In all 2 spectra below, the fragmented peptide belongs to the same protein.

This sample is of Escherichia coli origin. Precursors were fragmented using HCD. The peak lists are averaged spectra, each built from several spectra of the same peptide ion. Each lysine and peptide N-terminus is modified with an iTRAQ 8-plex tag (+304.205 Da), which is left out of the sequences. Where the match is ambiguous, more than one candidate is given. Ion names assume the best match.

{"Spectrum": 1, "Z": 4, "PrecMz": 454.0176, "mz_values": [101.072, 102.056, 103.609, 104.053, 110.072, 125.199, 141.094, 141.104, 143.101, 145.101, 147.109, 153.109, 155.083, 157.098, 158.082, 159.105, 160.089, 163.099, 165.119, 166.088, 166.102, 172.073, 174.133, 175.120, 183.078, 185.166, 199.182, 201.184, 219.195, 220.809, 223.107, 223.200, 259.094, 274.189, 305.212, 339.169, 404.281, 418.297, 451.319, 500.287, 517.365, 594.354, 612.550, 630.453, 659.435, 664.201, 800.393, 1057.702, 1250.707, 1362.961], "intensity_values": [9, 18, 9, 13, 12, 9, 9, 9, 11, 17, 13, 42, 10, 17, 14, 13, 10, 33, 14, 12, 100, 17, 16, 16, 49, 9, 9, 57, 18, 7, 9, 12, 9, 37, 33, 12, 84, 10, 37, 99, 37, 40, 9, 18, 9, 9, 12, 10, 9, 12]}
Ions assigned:
y1 +R	175.120
y2 +V	274.189
y4 +PE	500.287
y7 +GQD	800.393
b1 +V	404.281
b2 +I	517.365
b3 +L	630.453
imm Q	101.072
imm E	102.056
intact tag	305.212
Putative IDs:
* VILVGNLGQDPEVR (0.99)

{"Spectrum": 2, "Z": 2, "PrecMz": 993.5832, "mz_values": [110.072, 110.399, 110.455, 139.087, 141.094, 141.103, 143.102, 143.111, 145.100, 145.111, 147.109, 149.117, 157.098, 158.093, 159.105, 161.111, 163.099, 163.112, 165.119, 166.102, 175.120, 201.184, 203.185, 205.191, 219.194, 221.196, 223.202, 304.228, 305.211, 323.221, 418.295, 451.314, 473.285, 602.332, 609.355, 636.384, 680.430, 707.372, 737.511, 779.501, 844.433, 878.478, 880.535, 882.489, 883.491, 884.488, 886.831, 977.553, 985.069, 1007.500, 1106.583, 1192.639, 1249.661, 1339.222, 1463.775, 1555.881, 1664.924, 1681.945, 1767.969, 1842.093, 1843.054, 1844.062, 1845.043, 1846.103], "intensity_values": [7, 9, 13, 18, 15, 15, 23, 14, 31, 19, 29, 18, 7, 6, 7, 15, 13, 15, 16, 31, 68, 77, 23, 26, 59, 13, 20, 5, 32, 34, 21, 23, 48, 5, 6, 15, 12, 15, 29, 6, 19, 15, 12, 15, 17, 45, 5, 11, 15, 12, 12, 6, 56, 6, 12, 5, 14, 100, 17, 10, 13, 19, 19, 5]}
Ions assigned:
y1 +R	175.120
y4 +GQL	473.285
y5 +E	602.332
y7 +YI	878.478
y8 +V	977.553
y10 +SQ	1192.639
y11 +G	1249.661
b1 +K	737.511
b6^2+	636.384
y1-NH3	158.093
b10-NH3	1681.945
parent-NH3^2+	985.069
intact tag	305.211
Putative IDs:
* KGSQVYIEGQLR (0.99)

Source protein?
Single-stranded DNA-binding protein (ssb, P0AGE0).

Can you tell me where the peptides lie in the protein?
VILVGNLGQDPEVR (9-22), KGSQVYIEGQLR (74-85).

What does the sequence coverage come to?
26 of 178 amino acid residues (15%).